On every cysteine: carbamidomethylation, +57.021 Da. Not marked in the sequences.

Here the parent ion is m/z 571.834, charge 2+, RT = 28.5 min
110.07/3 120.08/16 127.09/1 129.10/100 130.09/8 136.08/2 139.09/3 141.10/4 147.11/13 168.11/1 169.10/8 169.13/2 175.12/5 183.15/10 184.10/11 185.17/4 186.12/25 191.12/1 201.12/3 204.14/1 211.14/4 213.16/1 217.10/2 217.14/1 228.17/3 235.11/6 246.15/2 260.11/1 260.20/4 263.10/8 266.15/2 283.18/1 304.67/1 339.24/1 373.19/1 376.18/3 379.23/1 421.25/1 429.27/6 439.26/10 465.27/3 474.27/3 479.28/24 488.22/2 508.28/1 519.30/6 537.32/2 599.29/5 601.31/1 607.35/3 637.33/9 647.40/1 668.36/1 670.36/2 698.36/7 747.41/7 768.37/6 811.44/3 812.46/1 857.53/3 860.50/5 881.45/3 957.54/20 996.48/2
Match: GKPLK(succ)CVIK (confidence 0.90)
Elemental formula: C51H91N13O14S
Calculated monoisotopic mass: 1141.6529 Da
Share of listed intensity explained: 65%
Cleavages seen: 6 of 8
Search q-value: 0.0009
Protein's organism: Mus musculus
Observed mass: 1141.653 Da
Peptide ends: one end was not made by the enzyme
Stretches of unproven order: G1-K2, C6-V7
Fragment annotation:
  147.11 y1
  260.20 y2
  519.30 y4
  747.41 y5
  860.50 y6
  957.54 y7
  479.28 y7^2
  186.12 b2
  283.18 b3
  129.10 y1-18
  130.09 y1-17
  168.11 b2-18
  169.10 b2-17
  266.15 b3-17
  379.23 b4-17
  607.35 b5-17
  339.24 internal KPL
  373.19 internal CVI
  439.26 internal PLK(succ)
  488.22 internal K(succ)CV
  599.29 internal PLK(succ)C
  601.31 internal LK(succ)CV
  698.36 internal PLK(succ)CV
  811.44 internal PLK(succ)CVI

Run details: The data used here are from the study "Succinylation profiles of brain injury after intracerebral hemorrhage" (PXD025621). Sample origin: Mus musculus. Proteins were cut into peptides with trypsin. The measurements used Q Exactive HF as the mass spectrometer and HCD for fragmentation.